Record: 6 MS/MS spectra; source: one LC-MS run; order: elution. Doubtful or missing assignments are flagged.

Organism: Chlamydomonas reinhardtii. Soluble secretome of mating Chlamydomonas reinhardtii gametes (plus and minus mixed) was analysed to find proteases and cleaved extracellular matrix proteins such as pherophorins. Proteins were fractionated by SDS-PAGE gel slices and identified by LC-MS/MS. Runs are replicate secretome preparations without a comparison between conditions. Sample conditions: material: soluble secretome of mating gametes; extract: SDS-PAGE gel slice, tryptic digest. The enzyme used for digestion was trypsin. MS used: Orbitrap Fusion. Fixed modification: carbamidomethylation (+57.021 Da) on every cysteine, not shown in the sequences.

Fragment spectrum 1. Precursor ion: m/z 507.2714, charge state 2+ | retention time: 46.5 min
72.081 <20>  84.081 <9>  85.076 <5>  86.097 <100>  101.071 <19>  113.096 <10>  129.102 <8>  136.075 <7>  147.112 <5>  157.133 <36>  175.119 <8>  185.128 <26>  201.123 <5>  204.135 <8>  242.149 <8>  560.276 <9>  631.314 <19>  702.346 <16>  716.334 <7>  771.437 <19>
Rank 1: unknown

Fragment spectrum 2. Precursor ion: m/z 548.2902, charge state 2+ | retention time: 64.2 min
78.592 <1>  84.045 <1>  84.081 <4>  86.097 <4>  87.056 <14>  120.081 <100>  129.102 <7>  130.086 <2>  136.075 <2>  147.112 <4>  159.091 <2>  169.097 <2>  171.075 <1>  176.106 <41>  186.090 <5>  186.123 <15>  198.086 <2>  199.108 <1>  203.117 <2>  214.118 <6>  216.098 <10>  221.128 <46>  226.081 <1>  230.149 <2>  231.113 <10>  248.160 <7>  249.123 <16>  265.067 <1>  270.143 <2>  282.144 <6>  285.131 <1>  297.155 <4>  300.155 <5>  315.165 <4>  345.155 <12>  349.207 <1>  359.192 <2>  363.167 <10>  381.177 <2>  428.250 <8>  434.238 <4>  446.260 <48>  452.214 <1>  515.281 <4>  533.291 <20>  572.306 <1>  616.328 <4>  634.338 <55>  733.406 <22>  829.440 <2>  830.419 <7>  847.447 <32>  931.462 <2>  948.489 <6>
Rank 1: no confident match

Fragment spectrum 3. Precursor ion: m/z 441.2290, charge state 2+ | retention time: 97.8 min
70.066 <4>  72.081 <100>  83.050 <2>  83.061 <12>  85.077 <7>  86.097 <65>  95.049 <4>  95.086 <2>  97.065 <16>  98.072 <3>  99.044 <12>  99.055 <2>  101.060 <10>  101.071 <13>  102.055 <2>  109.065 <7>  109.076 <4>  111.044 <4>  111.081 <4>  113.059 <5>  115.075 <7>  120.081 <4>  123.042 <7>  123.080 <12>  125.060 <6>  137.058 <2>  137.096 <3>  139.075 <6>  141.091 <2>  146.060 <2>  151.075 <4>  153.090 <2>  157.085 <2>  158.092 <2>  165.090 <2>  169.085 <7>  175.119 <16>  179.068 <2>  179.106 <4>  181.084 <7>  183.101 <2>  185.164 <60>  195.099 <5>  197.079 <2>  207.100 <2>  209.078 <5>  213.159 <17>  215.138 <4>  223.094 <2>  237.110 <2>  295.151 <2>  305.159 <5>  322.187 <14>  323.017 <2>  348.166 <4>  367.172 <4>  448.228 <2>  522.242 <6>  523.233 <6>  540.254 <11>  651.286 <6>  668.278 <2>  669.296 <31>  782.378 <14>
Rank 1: none found

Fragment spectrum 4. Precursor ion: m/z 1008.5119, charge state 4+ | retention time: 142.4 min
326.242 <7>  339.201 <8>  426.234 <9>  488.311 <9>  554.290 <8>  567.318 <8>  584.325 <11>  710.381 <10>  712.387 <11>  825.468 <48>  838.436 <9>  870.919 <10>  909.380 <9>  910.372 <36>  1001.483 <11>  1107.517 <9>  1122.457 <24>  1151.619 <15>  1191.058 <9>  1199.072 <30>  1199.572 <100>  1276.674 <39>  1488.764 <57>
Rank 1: unassigned

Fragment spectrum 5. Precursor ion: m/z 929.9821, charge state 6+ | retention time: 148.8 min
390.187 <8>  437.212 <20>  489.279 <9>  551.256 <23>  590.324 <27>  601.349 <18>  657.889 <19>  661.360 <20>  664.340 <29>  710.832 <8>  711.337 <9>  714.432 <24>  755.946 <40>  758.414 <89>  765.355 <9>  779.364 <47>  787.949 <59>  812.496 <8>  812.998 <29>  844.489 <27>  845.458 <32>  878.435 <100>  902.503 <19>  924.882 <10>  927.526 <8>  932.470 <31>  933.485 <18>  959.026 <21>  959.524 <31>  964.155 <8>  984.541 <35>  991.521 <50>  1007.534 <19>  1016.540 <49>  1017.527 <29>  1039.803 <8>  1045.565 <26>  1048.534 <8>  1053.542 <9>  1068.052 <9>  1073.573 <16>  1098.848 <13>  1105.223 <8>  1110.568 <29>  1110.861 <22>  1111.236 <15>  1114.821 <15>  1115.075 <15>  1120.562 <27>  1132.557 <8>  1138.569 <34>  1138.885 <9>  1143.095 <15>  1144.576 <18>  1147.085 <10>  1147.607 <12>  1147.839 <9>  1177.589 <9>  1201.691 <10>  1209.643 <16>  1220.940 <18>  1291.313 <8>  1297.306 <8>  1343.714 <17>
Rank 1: unassigned

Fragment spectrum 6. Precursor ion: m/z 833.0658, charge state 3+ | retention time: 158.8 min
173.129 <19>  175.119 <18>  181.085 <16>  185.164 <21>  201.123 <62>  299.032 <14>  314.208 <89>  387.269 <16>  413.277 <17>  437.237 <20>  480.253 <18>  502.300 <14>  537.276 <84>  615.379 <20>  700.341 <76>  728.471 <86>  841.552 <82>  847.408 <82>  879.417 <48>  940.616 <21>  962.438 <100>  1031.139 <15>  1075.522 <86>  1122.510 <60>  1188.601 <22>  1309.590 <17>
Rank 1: no peptide assigned